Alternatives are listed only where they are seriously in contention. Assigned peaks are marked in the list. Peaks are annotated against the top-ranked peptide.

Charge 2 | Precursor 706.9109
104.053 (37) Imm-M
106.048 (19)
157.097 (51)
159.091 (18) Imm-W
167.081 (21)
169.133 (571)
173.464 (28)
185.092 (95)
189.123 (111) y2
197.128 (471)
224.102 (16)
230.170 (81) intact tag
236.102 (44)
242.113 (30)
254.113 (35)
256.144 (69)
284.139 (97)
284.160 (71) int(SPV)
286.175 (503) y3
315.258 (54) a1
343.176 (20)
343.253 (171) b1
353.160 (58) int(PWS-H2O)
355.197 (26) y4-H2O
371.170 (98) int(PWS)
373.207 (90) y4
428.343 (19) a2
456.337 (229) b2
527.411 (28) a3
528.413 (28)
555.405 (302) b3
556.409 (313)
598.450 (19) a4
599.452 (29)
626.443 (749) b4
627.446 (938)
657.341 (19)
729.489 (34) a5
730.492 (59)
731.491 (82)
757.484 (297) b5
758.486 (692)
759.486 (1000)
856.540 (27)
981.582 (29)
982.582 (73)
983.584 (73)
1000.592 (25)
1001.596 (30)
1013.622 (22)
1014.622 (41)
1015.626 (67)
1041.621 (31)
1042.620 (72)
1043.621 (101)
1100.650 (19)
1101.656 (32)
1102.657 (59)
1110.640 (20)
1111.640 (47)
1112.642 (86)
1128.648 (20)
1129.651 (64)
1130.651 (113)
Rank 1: (+229.16)-ILVAMPWSPVA, high, 99%
Modifications: a TMT 6/10/11-plex tag on the N-terminus
Error: -2.0 ppm
Intensity explained: 34%
Bonds covered: 8 of 10
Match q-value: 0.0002
Protein match: NIPSNAP domain-containing protein (CTHT_0010700, G0S0N9)

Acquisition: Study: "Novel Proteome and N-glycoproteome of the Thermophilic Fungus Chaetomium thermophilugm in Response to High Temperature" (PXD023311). The specimen is from Thermochaetoides thermophila. Conditions of this sample: strain: CGMCC 3.17990; material: mycelium; medium: CCM medium; time: 3 days growth; temperature: 30, 50 and 55 °C mixed in one TMT set; fraction: 15. Protease used: trypsin. Acquisition: HCD on Q Exactive Plus.